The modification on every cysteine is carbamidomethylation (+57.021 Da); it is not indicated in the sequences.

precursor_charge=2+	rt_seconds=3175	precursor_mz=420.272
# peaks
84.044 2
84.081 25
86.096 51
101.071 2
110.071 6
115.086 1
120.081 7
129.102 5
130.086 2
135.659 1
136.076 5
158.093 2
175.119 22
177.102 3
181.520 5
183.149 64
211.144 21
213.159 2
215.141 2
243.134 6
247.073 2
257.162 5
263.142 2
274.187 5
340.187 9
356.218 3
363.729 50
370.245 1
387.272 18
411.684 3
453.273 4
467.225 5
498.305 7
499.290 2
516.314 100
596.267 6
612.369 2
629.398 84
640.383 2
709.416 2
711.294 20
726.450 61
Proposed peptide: IPIEIVR, 0.99
Formula: C39H70N10O10
Explained intensity: 84%
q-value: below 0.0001
Protein: non-specific serine/threonine protein kinase (TGME49_253940, S8F7E1)
Position in protein: 354-360
Peak annotations: y(1) = 175.12, y(2) = 274.19, y(3) = 387.27, y(4) = 516.31, y(5) = 629.40, y(6) = 726.45, y(6)++ = 363.73, b(2) = 211.14, b(4) = 453.27, y(1)-NH3 = 158.09, y(2)-NH3 = 257.16, y(3)-NH3 = 370.25, y(4)-H2O = 498.31, y(4)-NH3 = 499.29, y(5)-NH3 = 612.37, a(2) = 183.15, internal IV = 213.16, internal IE-CO = 215.14, internal IE = 243.13, internal PIE = 340.19, internal IEI = 356.22, imm(E-H2O) = 84.04, imm(L/I) = 86.10

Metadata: Source species: Toxoplasma gondii ME49. Conditions of this sample: strain: ME49; extract: in-gel tryptic digest. Digestion: trypsin. Spectra from Orbitrap Eclipse.